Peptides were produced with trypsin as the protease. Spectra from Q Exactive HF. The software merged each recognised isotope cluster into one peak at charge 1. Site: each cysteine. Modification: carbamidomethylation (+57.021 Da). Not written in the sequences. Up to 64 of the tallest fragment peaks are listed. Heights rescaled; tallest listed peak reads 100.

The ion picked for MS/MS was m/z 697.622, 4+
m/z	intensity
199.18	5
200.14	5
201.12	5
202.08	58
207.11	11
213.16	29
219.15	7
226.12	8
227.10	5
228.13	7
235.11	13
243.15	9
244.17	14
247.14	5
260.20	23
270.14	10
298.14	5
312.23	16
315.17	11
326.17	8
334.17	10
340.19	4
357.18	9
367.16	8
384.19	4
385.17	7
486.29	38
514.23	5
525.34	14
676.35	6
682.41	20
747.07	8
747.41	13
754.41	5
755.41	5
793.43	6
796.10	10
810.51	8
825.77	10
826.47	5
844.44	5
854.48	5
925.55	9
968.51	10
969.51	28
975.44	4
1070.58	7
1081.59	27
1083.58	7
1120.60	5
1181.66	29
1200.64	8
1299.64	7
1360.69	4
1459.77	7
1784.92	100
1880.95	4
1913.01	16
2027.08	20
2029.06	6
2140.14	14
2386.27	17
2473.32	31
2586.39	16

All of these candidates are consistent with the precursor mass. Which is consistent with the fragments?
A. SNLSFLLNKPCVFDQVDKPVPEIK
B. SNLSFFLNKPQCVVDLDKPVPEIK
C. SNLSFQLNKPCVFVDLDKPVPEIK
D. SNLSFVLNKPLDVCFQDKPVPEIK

Candidate D. Matches among the b and y ions: 12 for A, 12 for B, 12 for C and 22 for D.

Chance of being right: 99%
Identified fragments: int. NL-28 (200.14), int. LS (201.12), b2 (202.08), int. SF-28 (207.11), int. VL (213.16), int. FV-28 (219.15), int. PE (227.10), int. NL (228.13), int. SF (235.11), int. NK (243.15), int. FV (247.14), y2 (260.20), b3-17 (298.14), b3 (315.17), int. PLD (326.17), int. SFV (334.17), int. PEI (340.19), b4-18 (384.19), b4-17 (385.17), y4 (486.29), y17(3+) (676.35), y6 (682.41), y19(3+) (747.07), y19(3+) M+1 (747.41), y20(3+) (796.10), y7 (810.51), y14(2+) (844.44), y8 (925.55), y18(2+) (1070.58), b10-17 (1083.58), y10 (1200.64), y11 (1360.69), y12 (1459.77), y15 (1784.92), y16 (1913.01), y17 (2027.08), y18 (2140.14), y20 (2386.27), y21 (2473.32), y22 (2586.39)